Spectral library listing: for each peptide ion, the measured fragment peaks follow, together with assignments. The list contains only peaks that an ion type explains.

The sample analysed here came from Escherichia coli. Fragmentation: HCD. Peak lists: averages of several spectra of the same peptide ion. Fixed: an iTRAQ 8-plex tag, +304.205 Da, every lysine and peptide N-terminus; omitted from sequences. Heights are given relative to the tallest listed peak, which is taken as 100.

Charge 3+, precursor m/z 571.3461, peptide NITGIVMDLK
104.054	29	imm(M)
305.211	28	intact tag
346.146	7	int. VMD
419.255	100	b1
451.318	73	y1
504.345	15	a2
532.340	42	b2
564.403	33	y2
633.388	13	b3
672.399	12	b4-H2O
679.431	29	y3
690.411	92	b4
775.502	16	a5
803.495	51	b5
810.472	18	y4
902.567	16	b6
Chance of being right: 0.99